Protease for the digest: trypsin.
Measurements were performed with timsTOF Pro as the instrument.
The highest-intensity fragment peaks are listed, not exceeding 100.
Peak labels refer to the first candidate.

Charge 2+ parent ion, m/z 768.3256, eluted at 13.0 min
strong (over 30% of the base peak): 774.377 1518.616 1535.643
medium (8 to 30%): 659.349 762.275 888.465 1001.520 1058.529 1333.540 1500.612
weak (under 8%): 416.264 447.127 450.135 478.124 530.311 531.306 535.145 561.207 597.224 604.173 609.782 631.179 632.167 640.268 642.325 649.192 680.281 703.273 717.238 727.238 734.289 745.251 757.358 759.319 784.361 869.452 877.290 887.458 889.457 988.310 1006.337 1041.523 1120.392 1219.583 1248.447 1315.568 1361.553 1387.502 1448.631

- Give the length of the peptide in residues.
  Residue count: 13.

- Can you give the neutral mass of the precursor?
  1534.637 Da = 2 × (m/z − 1.00728).

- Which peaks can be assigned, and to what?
  416.264 → y3 +QIR
530.311 → y4 +N
659.349 → y5 +E
774.377 → y6 +D
887.458 → y7 +L
1001.520 → y8 +N
1058.529 → y9 +G
609.782 → y10^2 +C[+57.0215]
1448.631 → y12 +DD
478.124 → b4
535.145 → b5 +G
649.192 → b6 +N
762.275 → b7 +L
877.290 → b8 +D
1006.337 → b9 +E
1120.392 → b10 +N
1248.447 → b11 +Q
1361.553 → b12 +I
642.325 → y5-17
757.358 → y6-17
869.452 → y7-18
1315.568 → y11-18
631.179 → b6-18
632.167 → b6-17
745.251 → b7-17
1333.540 → a12
759.319 → parent-18^2
1535.643 → parent

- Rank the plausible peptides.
  SDDC[+57.0215]GNLDENQIR
ID confidence: secure
Could also be: none in contention

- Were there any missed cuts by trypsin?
  Missed cleavages: none.

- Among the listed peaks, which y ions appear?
  y3, y4, y5, y6, y7, y8, y9, y10 and y12.

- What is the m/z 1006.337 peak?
  You are looking at b9 at m/z 1006.337, which corresponds to the first 9 residues (SDDCGNLDE), charge 1+.

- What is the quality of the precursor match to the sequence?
  The error is +3.2 ppm relative to the theoretical m/z of 768.3232.